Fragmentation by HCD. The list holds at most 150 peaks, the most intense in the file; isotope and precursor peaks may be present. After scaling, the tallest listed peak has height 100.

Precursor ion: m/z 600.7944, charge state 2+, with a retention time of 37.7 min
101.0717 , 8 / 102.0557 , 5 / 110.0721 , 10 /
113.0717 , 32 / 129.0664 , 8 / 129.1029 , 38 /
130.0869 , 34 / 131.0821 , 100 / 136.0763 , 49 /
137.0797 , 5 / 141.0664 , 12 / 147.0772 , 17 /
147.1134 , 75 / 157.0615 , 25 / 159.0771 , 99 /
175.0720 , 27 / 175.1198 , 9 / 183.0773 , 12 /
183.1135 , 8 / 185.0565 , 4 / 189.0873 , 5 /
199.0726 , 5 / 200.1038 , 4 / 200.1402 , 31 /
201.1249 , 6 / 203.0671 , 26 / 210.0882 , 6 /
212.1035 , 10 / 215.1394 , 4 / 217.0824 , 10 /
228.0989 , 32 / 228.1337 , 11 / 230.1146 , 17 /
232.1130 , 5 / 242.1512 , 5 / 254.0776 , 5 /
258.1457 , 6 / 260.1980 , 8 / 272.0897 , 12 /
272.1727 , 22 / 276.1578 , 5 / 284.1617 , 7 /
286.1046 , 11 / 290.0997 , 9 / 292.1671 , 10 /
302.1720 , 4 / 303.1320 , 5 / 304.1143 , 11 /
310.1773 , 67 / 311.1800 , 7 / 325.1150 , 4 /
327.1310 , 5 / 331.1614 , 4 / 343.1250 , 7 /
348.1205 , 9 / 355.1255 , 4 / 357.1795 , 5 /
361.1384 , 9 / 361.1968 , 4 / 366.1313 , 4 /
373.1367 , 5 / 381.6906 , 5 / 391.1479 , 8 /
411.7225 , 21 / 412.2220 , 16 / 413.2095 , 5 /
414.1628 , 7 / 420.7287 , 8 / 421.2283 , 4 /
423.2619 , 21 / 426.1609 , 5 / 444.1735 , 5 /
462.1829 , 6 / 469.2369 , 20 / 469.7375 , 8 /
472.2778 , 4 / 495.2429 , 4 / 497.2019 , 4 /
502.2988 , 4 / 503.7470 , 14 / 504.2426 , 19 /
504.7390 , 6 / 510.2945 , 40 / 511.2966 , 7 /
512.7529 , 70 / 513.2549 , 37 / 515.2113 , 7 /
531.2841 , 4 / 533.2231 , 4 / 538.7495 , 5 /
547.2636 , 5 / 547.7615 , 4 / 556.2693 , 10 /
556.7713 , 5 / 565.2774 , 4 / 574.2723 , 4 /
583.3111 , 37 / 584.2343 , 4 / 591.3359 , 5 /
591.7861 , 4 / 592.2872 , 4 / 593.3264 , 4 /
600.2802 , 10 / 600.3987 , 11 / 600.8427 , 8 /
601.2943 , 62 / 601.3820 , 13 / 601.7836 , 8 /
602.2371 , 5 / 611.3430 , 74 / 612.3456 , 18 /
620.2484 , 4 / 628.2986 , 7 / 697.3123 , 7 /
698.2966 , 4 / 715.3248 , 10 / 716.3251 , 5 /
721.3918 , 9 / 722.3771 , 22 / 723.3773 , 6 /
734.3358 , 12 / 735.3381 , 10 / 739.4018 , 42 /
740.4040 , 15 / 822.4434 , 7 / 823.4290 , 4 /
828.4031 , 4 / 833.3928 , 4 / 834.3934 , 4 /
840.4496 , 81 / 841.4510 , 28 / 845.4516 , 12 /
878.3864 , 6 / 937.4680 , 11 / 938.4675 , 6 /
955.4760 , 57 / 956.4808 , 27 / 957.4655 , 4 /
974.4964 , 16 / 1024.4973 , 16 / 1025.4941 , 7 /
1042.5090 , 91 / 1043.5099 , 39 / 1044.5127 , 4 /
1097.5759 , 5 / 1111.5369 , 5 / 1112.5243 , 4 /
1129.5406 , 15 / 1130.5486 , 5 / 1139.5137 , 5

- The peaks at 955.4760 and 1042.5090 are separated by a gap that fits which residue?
  gap=87.0330; residue=serine (S); residue mass=87.0320

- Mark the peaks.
  147.1134 y1 | 310.1773 y2 | 423.2619 y3 | 510.2945 y4 | 611.3430 y5 | 739.4018 y6 | 840.4496 y7 | 420.7287 y7²⁺ | 955.4760 y8 | 1042.5090 y9 | 1129.5406 y10 | 565.2774 y10²⁺ | 159.0771 b2 | 361.1384 b4 | 462.1829 b5 | 129.1029 y1-H2O | 130.0869 y1-NH3 | 292.1671 y2-H2O | 593.3264 y5-H2O | 721.3918 y6-H2O | 722.3771 y6-NH3 | 361.1968 y6-H2O²⁺ | 822.4434 y7-H2O | 823.4290 y7-NH3 | 411.7225 y7-H2O²⁺ | 937.4680 y8-H2O | 469.2369 y8-H2O²⁺ | 1024.4973 y9-H2O | 512.7529 y9-H2O²⁺ | 1111.5369 y10-H2O | 1112.5243 y10-NH3 | 556.2693 y10-H2O²⁺ | 141.0664 b2-H2O | 228.0989 b3-H2O | 343.1250 b4-H2O | 444.1735 b5-H2O | 131.0821 a2 | 591.7861 prec-H2O²⁺ | 147.0772 internal-SS-CO | 157.0615 internal-SS-H2O | 175.0720 internal-SS | 183.1135 internal-SL-H2O | 185.0565 internal-SD-H2O | 189.0873 internal-TS | 199.0726 internal-DT-H2O | 201.1249 internal-SL | 203.0671 internal-SD | 212.1035 internal-TQ-H2O | 217.0824 internal-DT | 230.1146 internal-TQ | 272.0897 internal-SSD-H2O | 284.1617 internal-TSL-H2O | 286.1046 internal-SDT-H2O | 290.0997 internal-SSD | 302.1720 internal-TSL | 304.1143 internal-SDT | 331.1614 internal-TQT | 391.1479 internal-SSDT | 101.0717 immonium Q | 136.0763 immonium Y | 137.0797 immonium Y+i | 311.1800 y2+i | 412.2220 y7-H2O²⁺+i | 421.2283 y7²⁺+i | 469.7375 y8-H2O²⁺+i | 511.2966 y4+i | 513.2549 y9-H2O²⁺+i | 556.7713 y10-H2O²⁺+i | 592.2872 prec-H2O²⁺+i | 612.3456 y5+i | 723.3773 y6-NH3+i | 740.4040 y6+i | 841.4510 y7+i | 938.4675 y8-H2O+i | 956.4808 y8+i | 1025.4941 y9-H2O+i | 1043.5099 y9+i | 1044.5127 y9+2i | 1130.5486 y10+i

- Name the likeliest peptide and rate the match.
  1) ASSDTQTSLYK (confidence 99%)

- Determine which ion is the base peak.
  Ion: a2. m/z: 131.0821. Corresponds to the first 2 residues (AS), charge 1+, minus CO.

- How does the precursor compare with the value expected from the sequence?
  Against the calculated m/z of 600.7908, the error is +6.0 ppm.

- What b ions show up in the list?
  b2, b4 and b5.

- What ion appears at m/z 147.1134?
  At m/z 147.1134 the ion is y1, which denotes the last residue (K), charge 1+.